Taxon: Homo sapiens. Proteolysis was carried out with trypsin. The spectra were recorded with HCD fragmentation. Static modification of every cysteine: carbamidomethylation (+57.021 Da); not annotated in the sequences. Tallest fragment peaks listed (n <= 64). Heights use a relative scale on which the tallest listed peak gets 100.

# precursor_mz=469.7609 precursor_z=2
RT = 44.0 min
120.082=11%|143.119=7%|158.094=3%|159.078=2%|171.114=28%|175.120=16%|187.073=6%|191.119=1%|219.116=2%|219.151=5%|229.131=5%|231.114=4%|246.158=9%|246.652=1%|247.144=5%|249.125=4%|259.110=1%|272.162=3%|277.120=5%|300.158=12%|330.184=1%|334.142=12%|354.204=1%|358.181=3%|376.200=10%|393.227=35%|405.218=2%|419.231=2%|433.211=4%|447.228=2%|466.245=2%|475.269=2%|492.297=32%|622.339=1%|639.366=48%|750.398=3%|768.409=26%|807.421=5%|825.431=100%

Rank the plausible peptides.
IGQ(deam)FVFAR, 99%

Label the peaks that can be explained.
  120.082 imm. F
  143.119 a2
  158.094 y1-NH3
  159.078 GQ(deam)-CO internal
  171.114 b2
  175.120 y1
  187.073 GQ(deam) internal
  191.119 FA-CO internal
  219.116 FA internal
  219.151 FV-CO internal
  229.131 y2-NH3
  246.158 y2
  246.652 y4²⁺
  247.144 FV internal
  249.125 Q(deam)F-CO internal
  272.162 a3
  277.120 Q(deam)F internal
  300.158 b3
  334.142 GQ(deam)F internal
  376.200 y3-NH3
  393.227 y3
  419.231 a4
  433.211 GQ(deam)FV internal
  447.228 b4
  475.269 y4-NH3
  492.297 y4
  622.339 y5-NH3
  639.366 y5
  768.409 y6
  825.431 y7